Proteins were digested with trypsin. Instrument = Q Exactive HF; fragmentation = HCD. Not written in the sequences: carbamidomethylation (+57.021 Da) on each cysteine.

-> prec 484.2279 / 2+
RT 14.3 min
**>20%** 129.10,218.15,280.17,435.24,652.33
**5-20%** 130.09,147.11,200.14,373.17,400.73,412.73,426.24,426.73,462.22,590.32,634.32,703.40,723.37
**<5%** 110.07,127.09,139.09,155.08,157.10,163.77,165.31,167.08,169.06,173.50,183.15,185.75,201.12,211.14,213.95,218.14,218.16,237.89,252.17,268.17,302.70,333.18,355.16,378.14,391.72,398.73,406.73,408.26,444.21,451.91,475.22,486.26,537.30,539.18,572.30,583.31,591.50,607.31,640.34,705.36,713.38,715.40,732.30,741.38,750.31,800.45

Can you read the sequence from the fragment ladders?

Since the precursor at m/z 484.2279 has charge 2+, its neutral mass is 966.441 Da.

From a start of water plus a proton (19.018), the y ions read from the C-terminal end:
y1 147.11: +128.09 = K
y2 218.15: +71.04 = A
y3 333.18: +115.03 = D
y4 462.22: +129.04 = E
y5 590.32: +128.10 = K
y6 703.40: +113.08 = L/I
y7 800.45: +97.05 = P
Between the last y ion and the whole peptide (MH+): 167.00 = S(+79.97)

Beginning at a proton (1.007), read the b ions from the N-terminus:
b 378.14: +377.13 = a gap, not read here
b 750.31: +372.17 = a mass that would fit W + W
From the last b ion up to MH+ less water: 199.13 = a gap (could be A + K, in either order)

This spectrum was matched to S[+79.9663]PLKEDAK, which has a computed mass of 966.442 Da. These steps cannot tell L from I.

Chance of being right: 99%
Fragment matches:
y1-H2O: 129.10
y1-NH3: 130.09
y1: 147.11
b2-H3PO4: 167.08
int(PL-CO): 183.15
y2-H2O: 200.14
y2-NH3: 201.12
int(PL): 211.14
y2: 218.15
b3-H3PO4: 280.17
y3: 333.18
int(KED-H2O): 355.16
int(KED): 373.17
b3: 378.14
y7-H2O 2+: 391.72
y7 2+: 400.73
b4-H3PO4: 408.26
parent-H3PO4 2+: 435.24
y4-H2O: 444.21
y4: 462.22
parent-H2O 2+: 475.22
int(LKED): 486.26
b5-H3PO4: 537.30
y5-H2O: 572.30
int(PLKED): 583.31
y5: 590.32
b6-H3PO4: 652.33
y6: 703.40
b7-H3PO4: 723.37
b6-H2O: 732.30
b6: 750.31
y7: 800.45